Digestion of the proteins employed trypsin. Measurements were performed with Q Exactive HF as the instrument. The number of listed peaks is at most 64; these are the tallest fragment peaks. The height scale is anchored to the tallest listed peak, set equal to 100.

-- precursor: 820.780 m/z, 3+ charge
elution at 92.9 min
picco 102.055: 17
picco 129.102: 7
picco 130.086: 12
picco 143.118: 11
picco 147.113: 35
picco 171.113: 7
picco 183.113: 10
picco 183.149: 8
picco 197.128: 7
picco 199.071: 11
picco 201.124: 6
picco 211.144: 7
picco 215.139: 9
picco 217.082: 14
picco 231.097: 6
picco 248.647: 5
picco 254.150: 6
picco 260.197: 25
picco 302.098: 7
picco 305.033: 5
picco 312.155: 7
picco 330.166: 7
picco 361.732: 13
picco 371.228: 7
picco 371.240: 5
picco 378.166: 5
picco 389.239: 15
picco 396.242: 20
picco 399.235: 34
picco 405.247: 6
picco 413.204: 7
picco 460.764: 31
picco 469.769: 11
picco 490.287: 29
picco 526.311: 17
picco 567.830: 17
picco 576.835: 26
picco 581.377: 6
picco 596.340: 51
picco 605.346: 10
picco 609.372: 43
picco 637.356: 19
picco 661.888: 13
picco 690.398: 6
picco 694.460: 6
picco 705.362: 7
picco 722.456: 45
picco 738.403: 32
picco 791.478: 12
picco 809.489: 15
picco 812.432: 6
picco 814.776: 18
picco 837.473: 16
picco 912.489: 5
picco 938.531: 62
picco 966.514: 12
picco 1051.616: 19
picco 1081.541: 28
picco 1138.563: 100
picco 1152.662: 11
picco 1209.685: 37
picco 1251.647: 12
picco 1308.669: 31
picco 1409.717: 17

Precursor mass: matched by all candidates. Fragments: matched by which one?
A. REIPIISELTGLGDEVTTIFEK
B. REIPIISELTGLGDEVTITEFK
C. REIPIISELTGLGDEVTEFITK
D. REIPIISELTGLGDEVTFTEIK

D, i.e. REIPIISELTGLGDEVTFTEIK. Per candidate, the matched b and y ions number 30 for A, 30 for B, 30 for C and 33 for D.

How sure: 99%
Marked peaks: 1138.563 y(10); 938.531 b(8); 596.340 b(11)-H2O++; 722.456 b(6); 609.372 b(5); 1209.685 b(11); 147.113 y(1); 399.235 b(3); 738.403 y(6); 1308.669 y(12); 460.764 b(8)-H2O++; 490.287 y(4); 1081.541 y(9); 576.835 b(10)++; 260.197 y(2); 396.242 b(7)-H2O++; 1051.616 b(9); 637.356 y(5); 814.776 parent-H2O+++; 567.830 b(10)-H2O++; 102.055 imm E; 526.311 b(9)++; 1409.717 y(13); 837.473 y(7); 389.239 y(3); 809.489 b(7); 217.082 internal SE; 661.888 b(12)++; 361.732 b(6)++; 1251.647 y(11); 130.086 y(1)-NH3; 791.478 b(7)-H2O; 966.514 y(8); 1152.662 b(10); 143.118 internal GL-CO; 199.071 internal SE-H2O; 469.769 b(8)++; 183.113 internal IS-H2O; 605.346 b(11)++; 215.139 internal LT; 183.149 internal IP-CO; 211.144 internal IP; 129.102 y(1)-H2O; 330.166 internal ISE; 197.128 internal LT-H2O; 371.228 y(3)-H2O; 171.113 internal GL; 312.155 internal ISE-H2O; 302.098 internal GDE; 705.362 y(13)++; 690.398 b(13)++; 581.377 a(5); 405.247 b(7)++; 812.432 b(15)++; 694.460 a(6); 201.124 internal IS; 231.097 internal TE; 371.240 a(3); 912.489 b(17)++; 378.166 internal FTE; 248.647 b(4)++